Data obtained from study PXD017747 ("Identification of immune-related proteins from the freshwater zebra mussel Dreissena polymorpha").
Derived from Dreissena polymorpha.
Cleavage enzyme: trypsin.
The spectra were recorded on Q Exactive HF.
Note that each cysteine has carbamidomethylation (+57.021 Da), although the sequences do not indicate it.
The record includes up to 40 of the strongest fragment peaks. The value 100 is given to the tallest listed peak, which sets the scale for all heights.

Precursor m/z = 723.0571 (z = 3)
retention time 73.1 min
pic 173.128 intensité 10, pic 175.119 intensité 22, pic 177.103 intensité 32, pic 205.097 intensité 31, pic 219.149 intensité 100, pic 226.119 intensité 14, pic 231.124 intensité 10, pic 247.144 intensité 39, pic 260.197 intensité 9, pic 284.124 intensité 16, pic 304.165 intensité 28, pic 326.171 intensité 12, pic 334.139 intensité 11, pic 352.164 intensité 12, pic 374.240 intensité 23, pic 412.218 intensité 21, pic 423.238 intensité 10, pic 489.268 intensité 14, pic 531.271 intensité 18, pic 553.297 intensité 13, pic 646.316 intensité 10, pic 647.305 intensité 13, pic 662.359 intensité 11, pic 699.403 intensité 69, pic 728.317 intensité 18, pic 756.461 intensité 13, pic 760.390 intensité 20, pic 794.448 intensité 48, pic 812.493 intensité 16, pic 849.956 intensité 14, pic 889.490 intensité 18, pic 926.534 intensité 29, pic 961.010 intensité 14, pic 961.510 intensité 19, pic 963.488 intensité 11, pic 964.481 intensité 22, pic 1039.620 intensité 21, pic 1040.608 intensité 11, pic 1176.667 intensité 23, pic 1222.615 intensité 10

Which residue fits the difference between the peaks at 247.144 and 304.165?
The gap is 57.021, which matches glycine (G), residue mass 57.021.

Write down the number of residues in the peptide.
The peptide is 19 residues long.

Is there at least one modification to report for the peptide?
No reportable modification.

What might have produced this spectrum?
VFGFEPADKHINLPIDNLK, 0.99

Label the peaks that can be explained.
y(2)+ +LK = 260.20 | y(3)+ +N = 374.24 | y(4)+ +D = 489.27 | y(6)+ +PI = 699.40 | y(7)+ +L = 812.49 | y(8)+ +N = 926.53 | y(9)+ +I = 1039.62 | y(10)+ +H = 1176.67 | y(14)++ = 794.45 | y(17)++ +GFE = 961.01 | b(2)+ +VF = 247.14 | b(3)+ +G = 304.17 | y(15)-H2O++ = 849.96 | a(2)+ = 219.15 | internal FG-CO = 177.10 | internal FG = 205.10 | internal PAD = 284.12 | internal PID = 326.17 | internal GFE = 334.14 | internal FGF = 352.16 | internal PADK = 412.22 | internal PIDNL = 553.30 | internal PADKHI = 662.36 | y(17)++ isotope = 961.51